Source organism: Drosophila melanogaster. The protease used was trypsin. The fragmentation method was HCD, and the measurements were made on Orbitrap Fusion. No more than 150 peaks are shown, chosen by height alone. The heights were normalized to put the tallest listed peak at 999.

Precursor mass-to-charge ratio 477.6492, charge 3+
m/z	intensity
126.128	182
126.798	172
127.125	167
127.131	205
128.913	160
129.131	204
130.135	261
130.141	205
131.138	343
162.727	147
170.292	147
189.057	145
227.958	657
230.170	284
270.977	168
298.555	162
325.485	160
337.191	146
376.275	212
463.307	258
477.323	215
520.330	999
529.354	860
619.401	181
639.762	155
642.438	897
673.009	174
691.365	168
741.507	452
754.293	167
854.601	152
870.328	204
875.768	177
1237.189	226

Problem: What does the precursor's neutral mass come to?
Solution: Subtract 1.00728 from the m/z and multiply the result by 3: 1429.926 Da.

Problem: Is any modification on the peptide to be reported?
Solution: Yes, this peptide carries a TMT 6/10/11-plex tag on the N-terminus and a TMT 6/10/11-plex tag on K10.

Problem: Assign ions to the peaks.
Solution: 376.28 = y1 +K(tmt), 463.31 = y2 +S, 520.33 = y3 +G, 619.40 = y4 +V, 529.35 = b3 +(tmt)-VLS, 642.44 = b4 +L, 741.51 = b5 +V, 230.17 = cleaved tag, 126.13 = reporter ion, 127.13 = reporter ion, 127.13 = reporter ion, 129.13 = reporter ion, 130.14 = reporter ion, 130.14 = reporter ion, 131.14 = reporter ion

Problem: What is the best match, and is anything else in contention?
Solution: (tmt)-VLSLVAVGSK(tmt) (confident)

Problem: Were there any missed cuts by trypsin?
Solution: Zero.